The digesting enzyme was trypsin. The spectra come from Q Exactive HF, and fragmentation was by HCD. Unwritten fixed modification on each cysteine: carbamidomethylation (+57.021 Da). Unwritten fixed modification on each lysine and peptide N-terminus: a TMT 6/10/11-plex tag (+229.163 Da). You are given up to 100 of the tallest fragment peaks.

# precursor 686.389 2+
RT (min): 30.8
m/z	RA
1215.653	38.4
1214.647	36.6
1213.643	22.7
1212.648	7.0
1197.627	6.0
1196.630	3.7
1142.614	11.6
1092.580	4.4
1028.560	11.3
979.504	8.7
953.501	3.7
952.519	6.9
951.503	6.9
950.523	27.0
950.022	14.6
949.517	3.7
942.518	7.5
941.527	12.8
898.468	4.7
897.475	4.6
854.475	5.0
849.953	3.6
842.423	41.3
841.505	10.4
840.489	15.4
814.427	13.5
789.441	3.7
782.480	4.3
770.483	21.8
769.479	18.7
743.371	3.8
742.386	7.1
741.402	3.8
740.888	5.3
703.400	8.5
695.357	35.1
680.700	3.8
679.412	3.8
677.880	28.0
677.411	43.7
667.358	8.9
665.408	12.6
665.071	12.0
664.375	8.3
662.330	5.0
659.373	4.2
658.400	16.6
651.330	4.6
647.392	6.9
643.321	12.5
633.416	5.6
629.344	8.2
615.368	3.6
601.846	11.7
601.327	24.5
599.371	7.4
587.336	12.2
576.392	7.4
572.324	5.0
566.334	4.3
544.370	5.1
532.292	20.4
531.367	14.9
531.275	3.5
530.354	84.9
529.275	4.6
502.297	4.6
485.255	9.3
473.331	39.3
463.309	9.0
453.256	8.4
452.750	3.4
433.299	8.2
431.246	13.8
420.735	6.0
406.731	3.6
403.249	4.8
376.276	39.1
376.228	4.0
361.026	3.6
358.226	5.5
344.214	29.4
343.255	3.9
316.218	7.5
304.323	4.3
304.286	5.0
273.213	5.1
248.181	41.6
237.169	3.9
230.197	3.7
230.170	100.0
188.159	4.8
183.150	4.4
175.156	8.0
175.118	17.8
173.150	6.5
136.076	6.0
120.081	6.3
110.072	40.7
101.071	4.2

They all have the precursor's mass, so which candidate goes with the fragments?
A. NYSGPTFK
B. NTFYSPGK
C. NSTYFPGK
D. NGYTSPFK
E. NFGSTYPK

C, sequence NSTYFPGK. Matched b and y ions: 4 for A, 6 for B, 12 for C, 3 for D and 4 for E.

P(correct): 0.99
Fragment assignments: 376.276 = y(1); 433.299 = y(2); 530.354 = y(3); 677.411 = y(4); 840.489 = y(5); 941.527 = y(6); 1028.560 = y(7); 344.214 = b(1); 431.246 = b(2); 532.292 = b(3); 695.357 = b(4); 842.423 = b(5); 316.218 = a(1); 403.249 = a(2); 667.358 = a(4); 814.427 = a(5); 677.880 = parent-NH3++; 120.081 = F immonium; 136.076 = Y immonium; 230.170 = intact tag